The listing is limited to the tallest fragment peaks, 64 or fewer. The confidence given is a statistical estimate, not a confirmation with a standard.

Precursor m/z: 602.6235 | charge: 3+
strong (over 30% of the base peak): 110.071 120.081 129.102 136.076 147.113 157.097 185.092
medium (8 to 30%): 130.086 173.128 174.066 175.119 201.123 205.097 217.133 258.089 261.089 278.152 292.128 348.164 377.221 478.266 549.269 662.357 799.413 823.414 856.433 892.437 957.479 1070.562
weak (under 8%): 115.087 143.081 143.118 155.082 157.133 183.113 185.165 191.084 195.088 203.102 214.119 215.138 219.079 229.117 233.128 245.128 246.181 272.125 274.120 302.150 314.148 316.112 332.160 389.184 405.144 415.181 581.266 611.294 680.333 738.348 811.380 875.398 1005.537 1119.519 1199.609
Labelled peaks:
110.071	H immonium
120.081	F immonium
129.102	y1-H2O
130.086	y1-NH3
147.113	y1
157.097	a2
185.092	b2
191.084	int(SM-CO)
195.088	int(GH)
205.097	int(FG)
215.138	int(LT)
217.133	int(PF-CO)
219.079	int(SM)
245.128	int(PF)
261.089	int(ME)
272.125	int(GDV)
274.120	int(FGS-H2O)
278.152	y2
292.128	int(FGS)
302.150	int(PFG)
314.148	b3-H2O
332.160	b3
377.221	y3
389.184	b4
405.144	int(GSME)
549.269	y5
662.357	y6
799.413	y7
856.433	y8
957.479	y9
1070.562	y10
1199.609	y11
Candidates, best first:
* SPFGSMELTGHLGDVMK (99%)
Mass error: -0.1 ppm
Backbone bonds with an ion: 13 of 16

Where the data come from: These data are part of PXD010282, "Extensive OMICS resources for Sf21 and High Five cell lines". Species in the dataset: Spodoptera frugiperda and Trichoplusia ni. The proteins had been digested by trypsin. The software merged each recognised isotope cluster into one peak at charge 1.